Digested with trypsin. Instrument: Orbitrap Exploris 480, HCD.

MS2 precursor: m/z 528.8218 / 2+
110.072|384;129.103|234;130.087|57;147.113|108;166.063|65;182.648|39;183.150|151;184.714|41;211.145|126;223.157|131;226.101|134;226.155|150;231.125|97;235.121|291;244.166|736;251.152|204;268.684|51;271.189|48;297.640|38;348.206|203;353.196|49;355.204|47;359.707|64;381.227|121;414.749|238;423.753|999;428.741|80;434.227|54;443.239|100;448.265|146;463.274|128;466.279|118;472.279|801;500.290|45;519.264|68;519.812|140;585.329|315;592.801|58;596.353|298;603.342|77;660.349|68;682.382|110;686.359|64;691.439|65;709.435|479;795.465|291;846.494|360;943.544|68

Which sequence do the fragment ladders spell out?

The precursor is at m/z 528.8218, its charge is 2+, and its neutral mass is 1055.629 Da.

y series, read from the C-terminus, beginning at water plus a proton (19.018):
y1 147.113: +128.095 = K
y2 244.166: +97.053 = P
y3 381.227: +137.061 = H
y5 596.353: +215.126 = a gap that could be K + S
y6 709.435: +113.082 = L/I
y7 846.494: +137.059 = H
y8 943.544: +97.050 = P
From: last y ion; to: whole peptide (MH+); difference: 113.09 = L/I

The b ions, taken from the N-terminus, build up from a proton (1.007):
b2 211.145: +210.138 = a gap that could be L/I + P
b3 348.206: +137.061 = H

These singly charged ions give only part of the sequence: LPHL(215.126 Da)HPK. Any L could be I.

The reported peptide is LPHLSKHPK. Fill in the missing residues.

215.126 = SK (calculated 215.127)
Its calculated mass is 1055.624 Da, and the precursor gives 1055.629.

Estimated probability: 0.99
Identified fragments: 110.072 imm H | 129.103 y1-18 | 130.087 y1-17 | 147.113 y1 | 183.150 a2 | 211.145 b2 | 223.157 int(HL-28) | 226.155 y2-18 | 235.121 int(PH) | 244.166 y2 | 251.152 int(HL) | 348.206 b3 | 353.196 int(SKH) | 381.227 y3 | 414.749 y7-18(2+) | 423.753 y7(2+) | 463.274 y8-18(2+) | 466.279 int(HLSK) | 472.279 y8(2+) | 519.812 parent-18(2+) | 596.353 y5 | 709.435 y6 | 795.465 b7-18 | 846.494 y7 | 943.544 y8